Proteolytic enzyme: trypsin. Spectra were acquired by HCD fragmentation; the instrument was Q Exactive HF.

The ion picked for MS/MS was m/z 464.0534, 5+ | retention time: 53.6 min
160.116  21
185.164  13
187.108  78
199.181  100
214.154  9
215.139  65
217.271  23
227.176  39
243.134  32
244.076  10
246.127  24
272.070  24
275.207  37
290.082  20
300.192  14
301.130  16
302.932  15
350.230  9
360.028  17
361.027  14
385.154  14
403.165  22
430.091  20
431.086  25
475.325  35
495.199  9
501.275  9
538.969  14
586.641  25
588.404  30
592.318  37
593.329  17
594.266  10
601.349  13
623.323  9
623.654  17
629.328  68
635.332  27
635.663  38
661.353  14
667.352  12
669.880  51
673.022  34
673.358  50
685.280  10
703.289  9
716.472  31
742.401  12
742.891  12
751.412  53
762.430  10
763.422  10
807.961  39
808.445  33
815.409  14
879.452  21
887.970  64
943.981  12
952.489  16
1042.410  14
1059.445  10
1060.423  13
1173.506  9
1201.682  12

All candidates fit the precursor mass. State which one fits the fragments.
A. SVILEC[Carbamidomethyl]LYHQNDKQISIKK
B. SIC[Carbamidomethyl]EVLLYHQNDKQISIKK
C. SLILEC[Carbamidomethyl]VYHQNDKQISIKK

Option A. Counting the matched b and y ions gives 18 for A, 11 for B and 9 for C.

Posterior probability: 99%
Peak assignments: 275.207 -> y2, 475.325 -> y4, 588.404 -> y5, 716.472 -> y6, 1201.682 -> y10, 601.349 -> y10^2+, 669.880 -> y11^2+, 751.412 -> y12^2+, 501.275 -> y12^3+, 807.961 -> y13^2+, 538.969 -> y13^3+, 887.970 -> y14^2+, 592.318 -> y14^3+, 952.489 -> y15^2+, 635.332 -> y15^3+, 673.022 -> y16^3+, 187.108 -> b2, 300.192 -> b3, 350.230 -> y6-NH3^2+, 742.401 -> y12-H2O^2+, 742.891 -> y12-NH3^2+, 879.452 -> y14-NH3^2+, 943.981 -> y15-NH3^2+, 199.181 -> internal IL-CO, 215.139 -> internal LE-CO, 227.176 -> internal IL, 243.134 -> internal LE, 272.070 -> internal EC[Carbamidomethyl]-H2O, 290.082 -> internal EC[Carbamidomethyl], 301.130 -> internal YH, 385.154 -> internal LEC[Carbamidomethyl]-H2O, 403.165 -> internal LEC[Carbamidomethyl], 495.199 -> internal HQND, 635.663 -> y15^3+ iso1, 673.358 -> y16^3+ iso1